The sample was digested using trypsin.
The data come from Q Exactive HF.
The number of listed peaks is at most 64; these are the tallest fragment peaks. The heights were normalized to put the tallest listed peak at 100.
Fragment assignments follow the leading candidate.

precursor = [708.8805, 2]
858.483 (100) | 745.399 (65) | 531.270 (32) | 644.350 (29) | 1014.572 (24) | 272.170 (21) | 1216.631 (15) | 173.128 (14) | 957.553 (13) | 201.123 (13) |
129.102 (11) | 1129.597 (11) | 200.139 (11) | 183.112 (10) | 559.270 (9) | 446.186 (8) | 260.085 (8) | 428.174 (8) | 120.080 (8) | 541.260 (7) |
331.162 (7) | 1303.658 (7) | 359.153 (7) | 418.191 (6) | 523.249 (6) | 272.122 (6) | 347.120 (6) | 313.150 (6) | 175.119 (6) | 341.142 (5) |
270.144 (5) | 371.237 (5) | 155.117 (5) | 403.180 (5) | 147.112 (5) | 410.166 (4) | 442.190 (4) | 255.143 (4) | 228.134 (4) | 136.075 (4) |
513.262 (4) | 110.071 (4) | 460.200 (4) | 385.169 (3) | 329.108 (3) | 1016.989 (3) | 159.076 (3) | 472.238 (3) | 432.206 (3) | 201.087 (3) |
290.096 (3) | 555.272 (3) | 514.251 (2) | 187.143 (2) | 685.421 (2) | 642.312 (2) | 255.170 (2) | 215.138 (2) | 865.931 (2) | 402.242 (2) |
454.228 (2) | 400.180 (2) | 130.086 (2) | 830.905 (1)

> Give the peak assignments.
mz,ion
175.119,y1 +R
272.170,y2 +P
371.237,y3 +V
531.270,y4 +C(+57.02)
644.350,y5 +I
745.399,y6 +T
858.483,y7 +L
957.553,y8 +V
1014.572,y9 +G
1129.597,y10 +D
1216.631,y11 +S
1303.658,y12 +S
201.123,b2 +LS
403.180,b4 +SD
460.200,b5 +G
559.270,b6 +V
255.143,y2-17
513.262,y4-18
183.112,b2-18
270.144,b3-18
385.169,b4-18
442.190,b5-18
541.260,b6-18
173.128,a2
432.206,a5
187.143,internal LT-28
215.138,internal LT
260.085,internal SDG
272.122,internal DGV
290.096,internal SSD
347.120,internal SSDG
359.153,internal SDGV

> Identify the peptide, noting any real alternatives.
LSSDGVLTIC(+57.02)VPR (prob. 99%)

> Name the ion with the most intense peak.
The peak at m/z 858.483 is assigned to y7, which represents the last 7 residues (LTICVPR), charge 1+.

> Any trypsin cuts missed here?
Zero missed sites.

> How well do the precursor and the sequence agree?
The calculated m/z comes out at 708.8794, for an error of +1.5 ppm.

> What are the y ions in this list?
y1, y2, y3, y4, y5, y6, y7, y8, y9, y10, y11 and y12.